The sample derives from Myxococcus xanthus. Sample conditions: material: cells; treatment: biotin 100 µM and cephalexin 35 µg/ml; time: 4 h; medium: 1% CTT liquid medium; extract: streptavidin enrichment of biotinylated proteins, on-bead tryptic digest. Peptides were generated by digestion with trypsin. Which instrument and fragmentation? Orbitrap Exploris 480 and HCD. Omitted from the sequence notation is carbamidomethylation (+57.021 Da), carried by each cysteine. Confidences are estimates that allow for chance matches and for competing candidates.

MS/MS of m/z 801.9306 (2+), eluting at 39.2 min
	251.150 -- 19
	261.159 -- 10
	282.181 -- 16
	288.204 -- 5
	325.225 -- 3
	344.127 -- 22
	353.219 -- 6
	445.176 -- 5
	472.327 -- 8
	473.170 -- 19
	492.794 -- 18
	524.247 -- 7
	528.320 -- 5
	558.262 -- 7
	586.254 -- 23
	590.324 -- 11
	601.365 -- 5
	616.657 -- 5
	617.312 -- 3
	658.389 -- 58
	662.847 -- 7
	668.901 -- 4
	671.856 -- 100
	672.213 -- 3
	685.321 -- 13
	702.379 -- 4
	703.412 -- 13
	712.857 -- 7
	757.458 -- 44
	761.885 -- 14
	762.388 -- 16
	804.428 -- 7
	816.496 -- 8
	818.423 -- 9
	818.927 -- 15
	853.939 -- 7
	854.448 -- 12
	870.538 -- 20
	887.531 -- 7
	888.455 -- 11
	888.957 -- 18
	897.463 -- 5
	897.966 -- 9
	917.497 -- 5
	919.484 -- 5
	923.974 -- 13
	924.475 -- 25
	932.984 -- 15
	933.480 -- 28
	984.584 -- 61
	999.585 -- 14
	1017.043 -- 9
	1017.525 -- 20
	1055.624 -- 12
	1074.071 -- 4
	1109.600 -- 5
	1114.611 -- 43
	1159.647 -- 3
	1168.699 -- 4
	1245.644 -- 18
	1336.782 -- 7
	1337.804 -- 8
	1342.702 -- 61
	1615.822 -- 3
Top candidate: FIPMDELVGEALLR
Assignment confidence: very strong
Precursor error: -1.3 ppm
Bonds covered: 10 of 13
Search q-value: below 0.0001
Protein match: carbonic anhydrase (BHS09_23690, A0AAE6G2S5)
Precursor neutral mass: 1601.847 Da
Stretches of unproven order: F1-I2, A11-L12, L13-R14
Marked peaks:
	251.150 -- 19 [?]
	261.159 -- 10 [b2]
	282.181 -- 16 [?]
	288.204 -- 5 [y2]
	325.225 -- 3 [?]
	344.127 -- 22 [internal-PMD]
	353.219 -- 6 [?]
	445.176 -- 5 [?]
	472.327 -- 8 [y4]
	473.170 -- 19 [internal-PMDE]
	492.794 -- 18 [?]
	524.247 -- 7 [?]
	528.320 -- 5 [?]
	558.262 -- 7 [?]
	586.254 -- 23 [internal-PMDEL]
	590.324 -- 11 [?]
	601.365 -- 5 [y5]
	616.657 -- 5 [?]
	617.312 -- 3 [?]
	658.389 -- 58 [y6]
	662.847 -- 7 [y12-18^2+]
	668.901 -- 4 [?]
	671.856 -- 100 [y12^2+]
	672.213 -- 3 [?]
	685.321 -- 13 [internal-PMDELV]
	702.379 -- 4 [?]
	703.412 -- 13 [?]
	712.857 -- 7 [?]
	757.458 -- 44 [y7]
	761.885 -- 14 [?]
	762.388 -- 16 [?]
	804.428 -- 7 [?]
	816.496 -- 8 [?]
	818.423 -- 9 [?]
	818.927 -- 15 [?]
	853.939 -- 7 [?]
	854.448 -- 12 [?]
	870.538 -- 20 [y8]
	887.531 -- 7 [?]
	888.455 -- 11 [?]
	888.957 -- 18 [?]
	897.463 -- 5 [?]
	897.966 -- 9 [?]
	917.497 -- 5 [?]
	919.484 -- 5 [?]
	923.974 -- 13 [?]
	924.475 -- 25 [?]
	932.984 -- 15 [?]
	933.480 -- 28 [?]
	984.584 -- 61 [?]
	999.585 -- 14 [y9]
	1017.043 -- 9 [?]
	1017.525 -- 20 [?]
	1055.624 -- 12 [?]
	1074.071 -- 4 [?]
	1109.600 -- 5 [?]
	1114.611 -- 43 [y10]
	1159.647 -- 3 [?]
	1168.699 -- 4 [?]
	1245.644 -- 18 [y11]
	1336.782 -- 7 [?]
	1337.804 -- 8 [?]
	1342.702 -- 61 [y12]
	1615.822 -- 3 [?]
Likely also present: HISGEPFDVLRGDVIASAPALAPALLSEAKR (4+, m/z 800.94): 251.150 b2, 524.247 b5, 590.324 y5, 703.412 y6, 816.496 y7, 887.531 y8, 984.584 y9, 1055.624 y10, 1168.699 y11